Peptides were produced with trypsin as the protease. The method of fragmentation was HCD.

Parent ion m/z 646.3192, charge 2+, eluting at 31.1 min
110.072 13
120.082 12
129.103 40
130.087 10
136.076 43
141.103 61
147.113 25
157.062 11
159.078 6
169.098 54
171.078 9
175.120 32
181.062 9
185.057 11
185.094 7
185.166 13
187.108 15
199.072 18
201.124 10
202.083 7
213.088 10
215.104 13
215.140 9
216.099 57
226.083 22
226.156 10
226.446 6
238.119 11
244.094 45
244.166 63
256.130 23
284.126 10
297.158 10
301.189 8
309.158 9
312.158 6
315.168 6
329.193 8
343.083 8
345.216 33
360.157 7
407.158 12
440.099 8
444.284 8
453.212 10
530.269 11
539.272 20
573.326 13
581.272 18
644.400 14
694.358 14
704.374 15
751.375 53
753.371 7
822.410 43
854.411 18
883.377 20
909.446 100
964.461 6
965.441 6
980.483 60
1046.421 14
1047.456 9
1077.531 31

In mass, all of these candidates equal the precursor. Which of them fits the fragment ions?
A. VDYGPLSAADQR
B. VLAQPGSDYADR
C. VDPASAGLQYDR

Final answer: C, VDPASAGLQYDR. b and y ion matches: 4 for A, 1 for B and 12 for C.

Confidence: 0.99
Peaks accounted for:
imm Y	136.076
y1	175.120
a2	187.108
b2	215.104
int(SAG)	216.099
int(PAS-18)	238.119
int(PAS)	256.130
int(DPA)	284.126
b3	312.158
int(QYD)	407.158
y3	453.212
y10-18^2+	530.269
y10^2+	539.272
y4	581.272
y5	694.358
y6	751.375
y7	822.410
y8	909.446
y9	980.483
y10	1077.531